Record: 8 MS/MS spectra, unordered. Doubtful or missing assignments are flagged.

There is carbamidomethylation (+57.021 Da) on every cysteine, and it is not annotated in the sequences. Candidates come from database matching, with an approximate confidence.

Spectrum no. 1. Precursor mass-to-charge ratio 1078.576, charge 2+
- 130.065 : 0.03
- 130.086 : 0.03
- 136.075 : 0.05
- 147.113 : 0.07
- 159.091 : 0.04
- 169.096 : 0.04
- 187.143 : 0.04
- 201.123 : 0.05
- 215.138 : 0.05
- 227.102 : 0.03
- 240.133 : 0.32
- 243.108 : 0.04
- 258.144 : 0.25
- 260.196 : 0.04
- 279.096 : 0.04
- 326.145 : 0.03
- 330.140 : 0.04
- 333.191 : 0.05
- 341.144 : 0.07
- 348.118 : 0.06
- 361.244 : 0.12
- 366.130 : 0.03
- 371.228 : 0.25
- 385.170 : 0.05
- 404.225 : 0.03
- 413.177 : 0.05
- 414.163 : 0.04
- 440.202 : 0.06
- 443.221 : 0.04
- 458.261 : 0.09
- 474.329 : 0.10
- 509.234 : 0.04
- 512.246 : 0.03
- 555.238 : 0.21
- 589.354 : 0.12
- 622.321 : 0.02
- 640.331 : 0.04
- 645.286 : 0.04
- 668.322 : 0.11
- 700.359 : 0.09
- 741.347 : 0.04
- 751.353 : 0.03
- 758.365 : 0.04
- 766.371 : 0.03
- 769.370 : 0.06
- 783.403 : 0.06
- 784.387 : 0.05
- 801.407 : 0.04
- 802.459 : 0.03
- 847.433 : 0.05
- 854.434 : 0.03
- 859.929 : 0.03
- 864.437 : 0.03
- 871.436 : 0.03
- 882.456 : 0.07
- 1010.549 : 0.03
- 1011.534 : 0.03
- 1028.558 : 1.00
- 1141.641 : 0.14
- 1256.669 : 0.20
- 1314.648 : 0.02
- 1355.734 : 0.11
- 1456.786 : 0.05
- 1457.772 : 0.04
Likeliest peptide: [+43.0058]-TILSNQTVDIPENVDITLK
Confidence in the match: 0.90
Protein match: Large ribosomal subunit protein uL6 (RPL9, P32969); Measured neutral mass: 2155.137 Da
Fragment assignments: y1 147.113; y2 260.196; y3 361.244; y4 474.329; y5 589.354; y7 802.459; y9 1028.558; y10 1141.641; y11 1256.669; y12 1355.734; y13 1456.786; b2 258.144; b3 371.228; b4 458.261; b6 700.359; b7 801.407; y1-NH3 130.086; y9-H2O 1010.549; y9-NH3 1011.534; b2-H2O 240.133; b7-H2O 783.403; b7-NH3 784.387; internal IT-CO 187.143; internal LS 201.123; internal IT 215.138; internal PE 227.102; internal NQ 243.108; internal SNQ 330.140; internal PEN 341.144; internal LSNQ 443.221; internal PENVD 555.238; internal PENVDI 668.322

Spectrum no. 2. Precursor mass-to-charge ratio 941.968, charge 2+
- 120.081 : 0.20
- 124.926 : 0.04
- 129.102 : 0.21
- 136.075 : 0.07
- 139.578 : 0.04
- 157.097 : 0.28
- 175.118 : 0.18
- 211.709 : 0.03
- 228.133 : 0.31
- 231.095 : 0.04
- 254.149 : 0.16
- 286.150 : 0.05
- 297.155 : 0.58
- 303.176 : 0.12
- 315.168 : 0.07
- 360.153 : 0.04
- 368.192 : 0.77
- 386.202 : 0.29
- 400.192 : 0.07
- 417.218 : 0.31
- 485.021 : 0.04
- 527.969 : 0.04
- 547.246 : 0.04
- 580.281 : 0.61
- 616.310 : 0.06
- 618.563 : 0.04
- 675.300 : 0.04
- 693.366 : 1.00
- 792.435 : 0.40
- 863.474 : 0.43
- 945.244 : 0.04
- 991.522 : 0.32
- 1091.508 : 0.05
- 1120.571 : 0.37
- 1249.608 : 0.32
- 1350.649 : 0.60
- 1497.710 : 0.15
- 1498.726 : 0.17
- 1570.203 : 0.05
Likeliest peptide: [+43.0058]-LASAFTEEQAVLYNQR
Confidence in the match: 0.85
Protein match: Signal recognition particle subunit SRP68 (SRP68, Q9UHB9); Measured neutral mass: 1881.921 Da
Fragment assignments: y1 175.118; y2 303.176; y3 417.218; y4 580.281; y5 693.366; y6 792.435; y7 863.474; y8 991.522; y9 1120.571; y10 1249.608; y11 1350.649; y12 1497.710; b1 157.097; b2 228.133; b3 315.168; b4 386.202; b10 1091.508; y2-NH3 286.150; y3-NH3 400.192; b3-H2O 297.155; b4-H2O 368.192; b6-H2O 616.310; a1 129.102; internal TE 231.095; imm F 120.081; imm Y 136.075; y12+i 1498.726

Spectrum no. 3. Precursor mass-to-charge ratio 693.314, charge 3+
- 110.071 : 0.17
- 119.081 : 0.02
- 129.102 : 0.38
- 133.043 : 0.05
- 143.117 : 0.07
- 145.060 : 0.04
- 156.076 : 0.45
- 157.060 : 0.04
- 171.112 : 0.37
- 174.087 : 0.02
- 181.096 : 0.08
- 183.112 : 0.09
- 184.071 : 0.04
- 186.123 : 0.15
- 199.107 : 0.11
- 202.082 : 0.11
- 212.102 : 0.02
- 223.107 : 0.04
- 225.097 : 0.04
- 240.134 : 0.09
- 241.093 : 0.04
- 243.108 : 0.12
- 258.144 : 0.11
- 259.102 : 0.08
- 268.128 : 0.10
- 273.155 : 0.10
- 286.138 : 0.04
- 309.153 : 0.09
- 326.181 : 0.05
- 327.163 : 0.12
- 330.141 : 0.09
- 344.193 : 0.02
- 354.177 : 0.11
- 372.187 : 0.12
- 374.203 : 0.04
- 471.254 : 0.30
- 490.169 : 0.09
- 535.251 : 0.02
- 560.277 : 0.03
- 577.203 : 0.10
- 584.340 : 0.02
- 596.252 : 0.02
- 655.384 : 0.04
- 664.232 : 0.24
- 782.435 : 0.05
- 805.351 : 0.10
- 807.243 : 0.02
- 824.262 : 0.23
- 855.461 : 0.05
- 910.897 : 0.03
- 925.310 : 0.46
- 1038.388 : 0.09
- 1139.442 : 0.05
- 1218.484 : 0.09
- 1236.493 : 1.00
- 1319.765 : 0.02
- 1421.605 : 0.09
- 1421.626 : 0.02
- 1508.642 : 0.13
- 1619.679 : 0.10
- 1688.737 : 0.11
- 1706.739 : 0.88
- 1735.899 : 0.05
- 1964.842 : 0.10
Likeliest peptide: LGSNPTSGKPTITCSSCSSH
Confidence in the match: 0.99
Protein match: Bactericidal permeability-increasing protein (BPI, P17213); Measured neutral mass: 2076.920 Da
Fragment assignments: y1 156.076; y2 243.108; y3 330.141; y4 490.169; y5 577.203; y6 664.232; y7 824.262; y8 925.310; y9 1038.388; y10 1139.442; y11 1236.493; y13 1421.605; y14 1508.642; y15^2 805.351; y16 1706.739; y17^2 910.897; y19 1964.842; b2 171.112; b3 258.144; b4 372.187; y2-H2O 225.097; y11-H2O 1218.484; y16-H2O 1688.737; b3-H2O 240.134; b4-H2O 354.177; a2 143.117; a4 344.193; internal GS 145.060; internal SN-CO 174.087; internal PT-H2O 181.096; internal SN-H2O 184.071; internal GK 186.123; internal PT 199.107; internal SN 202.082; internal NP 212.102; internal GSN-H2O 241.093; internal GSN 259.102; internal PTS-H2O 268.128; internal SGK 273.155; internal PTS 286.138; internal TSGK 374.203; internal PTSGK 471.254; imm H 110.071; imm C(cam) 133.043

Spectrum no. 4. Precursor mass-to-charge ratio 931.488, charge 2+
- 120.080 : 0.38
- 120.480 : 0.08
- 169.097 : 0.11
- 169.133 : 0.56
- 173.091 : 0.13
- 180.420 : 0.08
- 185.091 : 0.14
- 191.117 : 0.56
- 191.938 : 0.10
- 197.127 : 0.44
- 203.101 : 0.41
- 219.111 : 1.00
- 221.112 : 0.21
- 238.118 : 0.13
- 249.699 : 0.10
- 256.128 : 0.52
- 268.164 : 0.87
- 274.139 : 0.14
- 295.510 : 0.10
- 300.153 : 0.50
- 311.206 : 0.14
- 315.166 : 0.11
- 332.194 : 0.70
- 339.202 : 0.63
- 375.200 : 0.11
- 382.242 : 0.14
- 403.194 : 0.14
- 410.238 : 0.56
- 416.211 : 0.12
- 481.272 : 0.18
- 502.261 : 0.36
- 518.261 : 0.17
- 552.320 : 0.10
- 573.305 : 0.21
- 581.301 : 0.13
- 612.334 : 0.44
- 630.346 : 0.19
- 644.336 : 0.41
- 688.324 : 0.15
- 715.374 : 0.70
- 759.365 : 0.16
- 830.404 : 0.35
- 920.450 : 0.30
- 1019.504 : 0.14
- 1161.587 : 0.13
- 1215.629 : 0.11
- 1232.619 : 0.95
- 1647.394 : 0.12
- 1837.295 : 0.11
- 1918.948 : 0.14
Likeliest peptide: AFLADPSAFVAAAPVAAATT
Confidence in the match: 0.90
Protein match: Large ribosomal subunit protein uL10 (RPLP0, P05388); Measured neutral mass: 1860.961 Da
Fragment assignments: y2 221.112; y7 630.346; b2 219.111; b3 332.194; b5 518.261; b9 920.450; b10 1019.504; b12 1161.587; b13 1232.619; y2-H2O 203.101; y3-H2O 274.139; y5-H2O 416.211; y7-H2O 612.334; a2 191.117; internal PSA-H2O 238.118; internal PSA 256.128; internal APV 268.164; internal LAD 300.153; internal AAAT 315.166; internal AAPV 339.202; internal PSAF 403.194; internal PVAAA 410.238; internal PSAFV 502.261; imm F 120.080

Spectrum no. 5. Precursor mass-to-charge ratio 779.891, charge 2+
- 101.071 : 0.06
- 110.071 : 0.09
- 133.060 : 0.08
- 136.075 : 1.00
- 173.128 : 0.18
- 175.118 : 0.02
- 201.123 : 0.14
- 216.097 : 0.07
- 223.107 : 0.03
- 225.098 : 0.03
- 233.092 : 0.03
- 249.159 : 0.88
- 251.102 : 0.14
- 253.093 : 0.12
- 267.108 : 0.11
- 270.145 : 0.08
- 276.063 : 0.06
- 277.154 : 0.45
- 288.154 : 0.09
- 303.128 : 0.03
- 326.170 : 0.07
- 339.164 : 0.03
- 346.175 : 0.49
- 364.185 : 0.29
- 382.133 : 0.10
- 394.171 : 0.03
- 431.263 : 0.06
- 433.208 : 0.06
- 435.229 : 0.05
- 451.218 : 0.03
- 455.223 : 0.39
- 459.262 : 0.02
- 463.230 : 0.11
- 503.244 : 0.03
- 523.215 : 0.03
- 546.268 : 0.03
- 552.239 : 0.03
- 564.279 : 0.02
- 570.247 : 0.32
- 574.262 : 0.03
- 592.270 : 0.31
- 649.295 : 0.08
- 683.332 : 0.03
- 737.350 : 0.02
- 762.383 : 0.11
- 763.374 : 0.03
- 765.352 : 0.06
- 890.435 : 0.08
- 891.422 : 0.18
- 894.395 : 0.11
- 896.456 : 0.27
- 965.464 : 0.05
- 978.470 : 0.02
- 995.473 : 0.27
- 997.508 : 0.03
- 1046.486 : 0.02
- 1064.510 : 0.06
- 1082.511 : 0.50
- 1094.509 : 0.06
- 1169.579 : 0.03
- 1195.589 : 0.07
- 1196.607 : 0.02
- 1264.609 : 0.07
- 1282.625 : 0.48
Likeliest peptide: IYSLSSQPIDHEGI
Confidence in the match: 0.99
Protein match: Phosphofurin acidic cluster sorting protein 1 (PACS1, Q6VY07); Measured neutral mass: 1557.767 Da
Fragment assignments: y4 455.223; y5 570.247; y6 683.332; y9 995.473; y10 1082.511; y11 1195.589; y12 1282.625; b2 277.154; b3 364.185; y5-H2O 552.239; y7-H2O 762.383; y8-H2O 890.435; y8-NH3 891.422; y12-H2O 1264.609; b3-H2O 346.175; b4-H2O 459.262; a2 249.159; internal SL-CO 173.128; internal SL 201.123; internal SQ 216.097; internal YS-CO 223.107; internal DH-CO 225.098; internal YS-H2O 233.092; internal YS 251.102; internal DH 253.093; internal HE 267.108; internal SLS-H2O 270.145; internal SLS 288.154; internal SSQ 303.128; internal PID 326.170; internal DHE 382.133; internal YSLS 451.218; internal PIDH 463.230; internal PIDHE 592.270; internal PIDHEG 649.295; imm Q 101.071; imm H 110.071; imm Y 136.075

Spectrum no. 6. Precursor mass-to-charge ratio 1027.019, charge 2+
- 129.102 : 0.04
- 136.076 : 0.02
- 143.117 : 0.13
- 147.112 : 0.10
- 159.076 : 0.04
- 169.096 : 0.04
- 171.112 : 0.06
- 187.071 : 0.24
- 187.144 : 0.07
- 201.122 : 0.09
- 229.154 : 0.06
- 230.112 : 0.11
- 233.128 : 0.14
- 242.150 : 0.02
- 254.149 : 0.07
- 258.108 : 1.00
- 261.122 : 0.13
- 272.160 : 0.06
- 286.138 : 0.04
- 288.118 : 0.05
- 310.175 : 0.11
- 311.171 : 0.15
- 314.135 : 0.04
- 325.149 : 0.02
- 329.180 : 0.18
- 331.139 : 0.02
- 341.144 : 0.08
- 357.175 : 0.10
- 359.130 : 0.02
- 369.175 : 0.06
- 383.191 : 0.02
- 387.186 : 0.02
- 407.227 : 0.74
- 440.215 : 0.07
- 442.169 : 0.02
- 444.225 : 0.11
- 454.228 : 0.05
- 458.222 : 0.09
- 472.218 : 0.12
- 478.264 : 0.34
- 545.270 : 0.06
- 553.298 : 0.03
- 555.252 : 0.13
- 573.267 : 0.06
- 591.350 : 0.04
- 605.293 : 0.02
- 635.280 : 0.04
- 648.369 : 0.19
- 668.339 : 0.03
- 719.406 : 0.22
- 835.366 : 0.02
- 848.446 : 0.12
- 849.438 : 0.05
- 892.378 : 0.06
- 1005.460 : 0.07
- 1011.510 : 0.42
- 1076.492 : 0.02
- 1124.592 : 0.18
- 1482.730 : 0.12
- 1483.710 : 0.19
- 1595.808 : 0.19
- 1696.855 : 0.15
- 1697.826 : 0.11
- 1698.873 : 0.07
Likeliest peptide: ADAVTLD[-18.0106]GGFIYEAGLAPYK
Confidence in the match: 0.85
Protein match: Lactotransferrin (LTF, P02788); Measured neutral mass: 2052.023 Da
Fragment assignments: y1 147.112; y2 310.175; y3 407.227; y4 478.264; y5 591.350; y6 648.369; y7 719.406; y8 848.446; y9 1011.510; y10 1124.592; y14 1482.730; y15 1595.808; y16 1696.855; b2 187.071; b3 258.108; b4 357.175; b5 458.222; y1-H2O 129.102; b5-H2O 440.215; b6-H2O 553.298; a2 159.076; a3 230.112; a4 329.180; internal AV-CO 143.117; internal AP 169.096; internal AV 171.112; internal VT 201.122; internal PY-CO 233.128; internal AGL 242.150; internal AVT-H2O 254.149; internal PY 261.122; internal AVT 272.160; internal DAV 286.138; internal LD[-18.0106]GG 325.149; internal TLD[-18.0106]G 369.175; internal DAVT 387.186; imm Y 136.076

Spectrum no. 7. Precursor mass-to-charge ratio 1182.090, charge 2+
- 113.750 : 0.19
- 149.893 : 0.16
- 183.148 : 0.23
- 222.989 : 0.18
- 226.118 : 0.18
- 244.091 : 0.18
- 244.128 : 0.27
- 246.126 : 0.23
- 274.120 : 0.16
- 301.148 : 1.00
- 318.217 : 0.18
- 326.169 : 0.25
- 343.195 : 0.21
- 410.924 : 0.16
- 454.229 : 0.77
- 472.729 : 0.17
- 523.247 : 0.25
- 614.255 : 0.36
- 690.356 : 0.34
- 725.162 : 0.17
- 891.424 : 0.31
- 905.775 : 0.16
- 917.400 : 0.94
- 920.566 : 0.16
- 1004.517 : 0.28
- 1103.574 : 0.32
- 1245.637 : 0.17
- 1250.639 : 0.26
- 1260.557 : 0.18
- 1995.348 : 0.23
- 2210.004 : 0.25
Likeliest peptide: [+43.0058]-SLGLPENHIVFPVPIDQCIDG
Confidence in the match: 0.40
Measured neutral mass: 2362.165 Da
Fragment assignments: y8 917.400; b2 244.128; b3 301.148; b8 891.424; b9 1004.517; b10 1103.574; b11 1250.639; b2-H2O 226.118; internal PID 326.169; internal LPEN 454.229; internal PIDQC 614.255; internal PENHIV 690.356

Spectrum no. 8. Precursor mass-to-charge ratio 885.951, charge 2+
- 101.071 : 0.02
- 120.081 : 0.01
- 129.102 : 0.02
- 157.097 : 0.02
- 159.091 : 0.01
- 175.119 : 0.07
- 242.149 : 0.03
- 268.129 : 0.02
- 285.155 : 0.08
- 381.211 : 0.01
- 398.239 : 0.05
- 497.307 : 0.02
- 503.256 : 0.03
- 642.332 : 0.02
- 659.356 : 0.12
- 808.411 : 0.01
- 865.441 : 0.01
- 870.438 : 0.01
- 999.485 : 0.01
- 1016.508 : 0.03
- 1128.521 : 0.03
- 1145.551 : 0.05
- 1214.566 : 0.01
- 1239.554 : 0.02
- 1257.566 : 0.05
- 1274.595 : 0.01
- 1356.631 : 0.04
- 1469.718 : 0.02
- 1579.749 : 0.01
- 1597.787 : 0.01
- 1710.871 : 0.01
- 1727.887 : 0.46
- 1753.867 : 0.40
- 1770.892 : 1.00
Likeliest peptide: [+43.0058]-IQLVEEELDRAQER
Confidence in the match: 0.85
Measured neutral mass: 1769.887 Da
Fragment assignments: y1 175.119; y4 503.256; y5 659.356; y8 1016.508; y9 1145.551; y10 1274.595; b1 157.097; b2 285.155; b3 398.239; b4 497.307; y5-NH3 642.332; y7-NH3 870.438; y8-NH3 999.485; y9-NH3 1128.521; y10-NH3 1257.566; y11-NH3 1356.631; y12-NH3 1469.718; y13-NH3 1597.787; b2-NH3 268.129; b3-NH3 381.211; b13-NH3 1579.749; a1 129.102; precursor 1770.892; imm Q 101.071

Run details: The material is from Homo sapiens. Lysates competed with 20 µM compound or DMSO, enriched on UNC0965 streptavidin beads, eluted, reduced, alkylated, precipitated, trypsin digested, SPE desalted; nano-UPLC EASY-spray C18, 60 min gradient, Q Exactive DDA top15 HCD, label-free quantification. Peptides were produced with trypsin as the protease. Spectra were acquired on Q Exactive. Note that fragments of known charge are reported as if singly charged.